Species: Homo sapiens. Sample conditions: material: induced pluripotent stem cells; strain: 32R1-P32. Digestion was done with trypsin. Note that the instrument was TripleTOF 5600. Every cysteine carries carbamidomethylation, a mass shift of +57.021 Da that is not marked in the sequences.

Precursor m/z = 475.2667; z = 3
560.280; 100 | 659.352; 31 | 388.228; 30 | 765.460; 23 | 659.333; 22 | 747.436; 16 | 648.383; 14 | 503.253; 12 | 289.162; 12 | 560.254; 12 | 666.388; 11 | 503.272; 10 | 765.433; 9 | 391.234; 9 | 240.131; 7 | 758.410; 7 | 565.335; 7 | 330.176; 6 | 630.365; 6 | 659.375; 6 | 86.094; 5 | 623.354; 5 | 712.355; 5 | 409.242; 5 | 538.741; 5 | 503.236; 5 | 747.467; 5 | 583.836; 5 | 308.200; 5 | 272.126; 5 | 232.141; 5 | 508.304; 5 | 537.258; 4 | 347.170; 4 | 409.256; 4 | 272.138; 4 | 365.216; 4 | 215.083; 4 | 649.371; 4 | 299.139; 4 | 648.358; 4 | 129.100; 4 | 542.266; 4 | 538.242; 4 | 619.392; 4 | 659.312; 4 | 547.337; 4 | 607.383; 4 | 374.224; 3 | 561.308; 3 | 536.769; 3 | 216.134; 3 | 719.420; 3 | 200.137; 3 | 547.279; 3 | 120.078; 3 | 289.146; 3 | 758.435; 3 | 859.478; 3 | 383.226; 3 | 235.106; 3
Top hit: EKPPITVVGDVGGR
Reliability: 99%
Modifications: none
Chemical formula: C62H106N18O20
Error: -3.4 ppm
Matched intensity: 62%
Neutral mass: 1422.778 Da
Order not fixed by the main ion series: E1-K2, P3-I5, G13-R14
Matched peaks:
- 86.094: imm(L/I)
- 232.141: y2
- 240.131: b2-18
- 272.126: y6-17(2+)
- 272.138: y3-17
- 289.162: y3
- 308.200: int(PPI)
- 330.176: y7(2+)
- 374.224: b7-18(2+)
- 383.226: b7(2+)
- 388.228: y4
- 503.253: y5
- 542.266: y6-18
- 560.280: y6
- 565.335: b5
- 583.836: y12(2+)
- 607.383: int(PPITVV)
- 648.383: b6-18
- 659.352: y7
- 666.388: b6
- 747.436: b7-18
- 758.410: y8
- 765.460: b7
- 859.478: y9